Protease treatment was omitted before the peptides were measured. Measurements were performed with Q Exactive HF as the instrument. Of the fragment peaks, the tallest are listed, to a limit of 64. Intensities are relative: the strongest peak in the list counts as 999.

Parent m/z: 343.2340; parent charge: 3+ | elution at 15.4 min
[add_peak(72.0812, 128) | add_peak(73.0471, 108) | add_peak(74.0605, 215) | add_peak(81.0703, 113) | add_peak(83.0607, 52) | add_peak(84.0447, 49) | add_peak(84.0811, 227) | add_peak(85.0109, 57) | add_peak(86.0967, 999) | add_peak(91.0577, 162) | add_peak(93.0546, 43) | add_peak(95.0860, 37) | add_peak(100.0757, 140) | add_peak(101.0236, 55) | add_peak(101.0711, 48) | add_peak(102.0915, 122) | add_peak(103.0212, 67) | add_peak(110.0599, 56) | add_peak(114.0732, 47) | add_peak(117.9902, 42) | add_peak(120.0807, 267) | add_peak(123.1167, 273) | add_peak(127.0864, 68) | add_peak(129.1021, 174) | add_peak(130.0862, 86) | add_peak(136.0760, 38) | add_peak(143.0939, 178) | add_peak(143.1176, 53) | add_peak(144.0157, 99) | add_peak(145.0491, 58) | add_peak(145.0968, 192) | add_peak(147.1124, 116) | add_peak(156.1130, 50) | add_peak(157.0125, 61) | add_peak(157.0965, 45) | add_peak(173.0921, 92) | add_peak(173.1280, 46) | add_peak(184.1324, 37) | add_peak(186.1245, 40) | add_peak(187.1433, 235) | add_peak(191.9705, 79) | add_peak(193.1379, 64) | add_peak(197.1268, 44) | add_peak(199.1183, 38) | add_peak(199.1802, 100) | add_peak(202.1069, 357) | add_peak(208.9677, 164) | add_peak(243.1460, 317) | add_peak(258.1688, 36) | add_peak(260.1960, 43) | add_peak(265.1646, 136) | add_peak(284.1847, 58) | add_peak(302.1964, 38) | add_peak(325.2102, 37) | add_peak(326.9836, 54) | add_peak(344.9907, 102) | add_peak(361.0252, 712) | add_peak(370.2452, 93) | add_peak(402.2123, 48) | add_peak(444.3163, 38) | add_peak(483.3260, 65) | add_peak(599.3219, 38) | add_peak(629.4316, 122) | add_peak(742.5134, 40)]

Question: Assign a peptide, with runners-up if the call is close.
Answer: ATLIGKAIIK
Estimated confidence: 99%
Alternative assignments: none

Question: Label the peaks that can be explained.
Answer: 86.0967: immonium L/I, 187.1433: y3²⁺, 84.0811: immonium K-NH3, 74.0605: y1²⁺, 145.0968: a2, 129.1021: y1-H2O, 629.4316: y6, 147.1124: y1, 370.2452: IGKA internal, 173.0921: b2, 130.0862: y1-NH3, 260.1960: y2, 742.5134: y7, 444.3163: y4

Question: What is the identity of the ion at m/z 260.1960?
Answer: The ion observed at m/z 260.1960 is y2. It represents the last 2 residues (IK), charge 1+.

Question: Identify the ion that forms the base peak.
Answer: The ion observed at m/z 86.0967 is immonium L/I. It represents the immonium ion of leucine or isoleucine.

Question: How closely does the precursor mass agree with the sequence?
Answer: Since the calculated m/z is 343.2340, the error works out to +0.1 ppm.

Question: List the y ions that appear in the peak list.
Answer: y1, y2, y3, y4, y6 and y7.